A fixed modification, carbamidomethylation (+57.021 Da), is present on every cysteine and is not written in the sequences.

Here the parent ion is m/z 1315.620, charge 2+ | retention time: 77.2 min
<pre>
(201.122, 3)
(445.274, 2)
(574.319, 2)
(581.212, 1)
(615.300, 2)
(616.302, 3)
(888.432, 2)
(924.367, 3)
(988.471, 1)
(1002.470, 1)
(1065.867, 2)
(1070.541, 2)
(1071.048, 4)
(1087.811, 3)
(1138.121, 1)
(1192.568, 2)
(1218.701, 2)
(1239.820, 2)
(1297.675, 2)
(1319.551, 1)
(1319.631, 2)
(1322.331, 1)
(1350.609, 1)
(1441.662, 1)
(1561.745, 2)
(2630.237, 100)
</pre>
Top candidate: LSGLEDYELFLCSSGAEANENALK
Confidence in the match: 0.90
Modified residues: only the fixed ones
Molecular formula: C113H176N28O42S
Intensity explained: 76%
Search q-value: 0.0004
Order not fixed by the main ion series: L1-S2, G3-D6, Y7-L11, C12-A16, E17-N19, N21-K24
Explained peaks: 201.122: b2; 445.274: y4; 574.319: y5; 615.300: b6; 888.432: y8; 1002.470: b9-H2O; 1350.609: y13; 2630.237: precursor

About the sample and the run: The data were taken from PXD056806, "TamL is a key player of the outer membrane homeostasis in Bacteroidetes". The analysed material came from Flavobacterium johnsoniae. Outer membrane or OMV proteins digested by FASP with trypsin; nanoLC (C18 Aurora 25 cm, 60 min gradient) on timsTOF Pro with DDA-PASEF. The sample: medium: CYE medium. Proteins were digested with trypsin. MS used: timsTOF Pro.